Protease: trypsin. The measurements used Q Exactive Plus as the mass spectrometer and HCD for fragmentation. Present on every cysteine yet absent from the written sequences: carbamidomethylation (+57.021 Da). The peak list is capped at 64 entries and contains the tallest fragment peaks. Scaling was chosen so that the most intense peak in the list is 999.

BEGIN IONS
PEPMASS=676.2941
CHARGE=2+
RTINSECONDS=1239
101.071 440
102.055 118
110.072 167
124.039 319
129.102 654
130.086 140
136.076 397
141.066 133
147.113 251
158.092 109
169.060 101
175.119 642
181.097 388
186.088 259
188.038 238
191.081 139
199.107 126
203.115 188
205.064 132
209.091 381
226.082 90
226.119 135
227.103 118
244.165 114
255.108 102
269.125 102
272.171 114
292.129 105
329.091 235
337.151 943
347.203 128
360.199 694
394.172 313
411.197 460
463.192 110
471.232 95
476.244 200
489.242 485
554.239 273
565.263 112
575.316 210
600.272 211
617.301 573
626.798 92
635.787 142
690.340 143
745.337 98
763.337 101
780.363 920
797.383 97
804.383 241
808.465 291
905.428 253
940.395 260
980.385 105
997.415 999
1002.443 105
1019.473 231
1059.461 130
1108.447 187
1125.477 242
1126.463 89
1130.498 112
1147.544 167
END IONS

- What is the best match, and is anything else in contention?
  EPQGCYQEGQR, 90%

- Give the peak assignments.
  y1 (175.119), y3 (360.199), y4 (489.242), y5 (617.301), y6 (780.363), y7 (940.395), y8 (997.415), y9 (1125.477), b2 (227.103), y1-NH3 (158.092), y4-H2O (471.232), y5-NH3 (600.272), y6-NH3 (763.337), y8-NH3 (980.385), y9-NH3 (1108.447), y9-H2O++ (554.239), b2-H2O (209.091), b3-H2O (337.151), b4-H2O (394.172), a1 (102.055), a2 (199.107), int QG (186.088), int PQ (226.119), int YQ (292.129), imm(Q) (101.071), imm(Y) (136.076)

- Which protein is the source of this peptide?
  High affinity cGMP-specific 3',5'-cyclic phosphodiesterase 9A (PDE9A, O76083), residues 134 to 144.